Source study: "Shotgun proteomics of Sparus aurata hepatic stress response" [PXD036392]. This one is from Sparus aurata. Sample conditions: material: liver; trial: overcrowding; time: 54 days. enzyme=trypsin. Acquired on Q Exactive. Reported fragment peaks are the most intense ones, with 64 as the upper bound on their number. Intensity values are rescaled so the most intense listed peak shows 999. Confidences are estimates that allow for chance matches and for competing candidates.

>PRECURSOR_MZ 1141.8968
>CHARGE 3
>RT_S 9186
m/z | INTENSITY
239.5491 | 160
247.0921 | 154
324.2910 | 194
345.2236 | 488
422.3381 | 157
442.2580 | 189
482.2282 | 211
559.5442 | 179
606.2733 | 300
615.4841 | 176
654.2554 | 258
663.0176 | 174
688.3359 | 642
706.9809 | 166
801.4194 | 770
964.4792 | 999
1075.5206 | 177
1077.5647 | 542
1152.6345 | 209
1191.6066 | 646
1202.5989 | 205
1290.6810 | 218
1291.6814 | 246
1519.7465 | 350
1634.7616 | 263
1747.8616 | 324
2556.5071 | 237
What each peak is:
345.2236: y3 +GLR
688.3359: y6 +NND
801.4194: y7 +L
964.4792: y8 +Y
1077.5647: y9 +L
1191.6066: y10 +N
1290.6810: y11 +V
1519.7465: y13 +ND
1634.7616: y14 +D
1747.8616: y15 +L
1291.6814: y11 13C
Hits:
1) ANMDGTVLDDYLVLGVLDNDVNLYLNNDGLR [90%]
Monoisotopic mass: 3422.6664 Da
Precursor error: +0.6 ppm
Explained intensity: 64%
Bond coverage: 10 of 30
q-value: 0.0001
Observed mass: 3422.669 Da
Residues whose order the peaks leave open: A1-V16, N19-D20, N26-D28, G29-R31